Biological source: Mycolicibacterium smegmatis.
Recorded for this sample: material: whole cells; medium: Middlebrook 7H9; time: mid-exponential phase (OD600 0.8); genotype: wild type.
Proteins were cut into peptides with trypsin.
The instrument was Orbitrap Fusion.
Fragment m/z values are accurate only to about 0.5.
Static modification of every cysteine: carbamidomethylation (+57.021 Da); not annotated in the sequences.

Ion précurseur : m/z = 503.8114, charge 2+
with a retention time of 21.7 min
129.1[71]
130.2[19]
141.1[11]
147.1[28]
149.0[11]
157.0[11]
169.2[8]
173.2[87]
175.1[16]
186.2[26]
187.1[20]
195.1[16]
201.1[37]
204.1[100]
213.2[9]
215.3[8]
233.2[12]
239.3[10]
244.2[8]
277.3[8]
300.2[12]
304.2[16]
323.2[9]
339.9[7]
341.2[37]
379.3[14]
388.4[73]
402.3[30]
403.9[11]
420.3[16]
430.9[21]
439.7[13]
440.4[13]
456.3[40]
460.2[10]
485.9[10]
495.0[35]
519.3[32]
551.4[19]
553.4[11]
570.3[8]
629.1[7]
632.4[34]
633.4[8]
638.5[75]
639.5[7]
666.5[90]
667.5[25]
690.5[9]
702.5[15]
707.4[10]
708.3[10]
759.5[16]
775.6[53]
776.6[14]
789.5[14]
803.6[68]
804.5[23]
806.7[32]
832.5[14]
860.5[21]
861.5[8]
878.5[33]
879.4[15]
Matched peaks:
ion	m/z
y_1	147.1
y_2	204.1
y_3	341.2
y_5	551.4
y_6	707.4
y_7	806.7
y_7(2+)	403.9
b_2	201.1
b_3	300.2
b_4	456.3
b_5	553.4
b_5(2+)	277.3
b_6	666.5
b_7	803.6
b_8	860.5
y_1-18	129.1
y_2-18	186.2
y_3-18	323.2
y_6-17	690.5
y_7-17	789.5
a_2	173.2
a_8	832.5
prec-18(2+)	495.0
b_6 iso1	667.5
b_7 iso1	804.5
b_8 iso1	861.5
First choice: SLVRPLHGK
Confidence in the match: very high
Runners-up: -
PTMs: none | Elemental formula: C45H79N15O11 | Calculated mass: 1005.6083 Da | Error: -0.1 ppm | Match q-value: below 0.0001 | Measured neutral mass: 1005.608 Da | Order not shown by the fragments: S1-L2